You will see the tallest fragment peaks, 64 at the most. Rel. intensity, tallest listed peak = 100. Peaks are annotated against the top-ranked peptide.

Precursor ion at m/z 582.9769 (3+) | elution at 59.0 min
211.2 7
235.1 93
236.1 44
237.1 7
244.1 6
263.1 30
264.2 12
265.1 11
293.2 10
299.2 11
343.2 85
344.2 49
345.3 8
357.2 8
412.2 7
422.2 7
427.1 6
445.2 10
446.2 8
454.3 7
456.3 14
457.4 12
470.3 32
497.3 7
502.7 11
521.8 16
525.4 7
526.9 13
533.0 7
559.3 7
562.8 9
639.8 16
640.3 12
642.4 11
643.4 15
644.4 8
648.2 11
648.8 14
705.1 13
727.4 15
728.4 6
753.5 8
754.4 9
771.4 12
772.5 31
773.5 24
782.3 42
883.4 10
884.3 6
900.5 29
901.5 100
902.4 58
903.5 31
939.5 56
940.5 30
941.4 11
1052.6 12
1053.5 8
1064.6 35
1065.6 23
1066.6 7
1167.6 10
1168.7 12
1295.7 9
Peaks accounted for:
470.3	y7^2
521.8	y13^3
526.9	y8^2
559.3	y14^3
648.8	y10^2
705.1	y11^2
727.4	y5
728.4	y5 M+1
753.5	y12^2
782.3	y13^2
939.5	y7
940.5	y7 M+1
1052.6	y8
1053.5	y8 M+1
1167.6	y9
1295.7	y10
Suggested sequence: AIGPIQDLPDYNKFR
Conf.: firm, 99%
Modifications: none
Molecular formula: C80H123N21O23
Calculated monoisotopic mass: 1745.9101 Da
Cleavages seen: 9 of 14
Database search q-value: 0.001
Specificity: one end was not made by the enzyme

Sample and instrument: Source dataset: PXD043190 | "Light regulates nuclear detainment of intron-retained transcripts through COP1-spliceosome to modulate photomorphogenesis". Sampled organism(s): Arabidopsis thaliana. Digestion of the proteins employed trypsin. Instrument: Orbitrap Fusion (fragmentation by HCD). Low-resolution MS/MS; allow 0.5 m/z on fragment masses.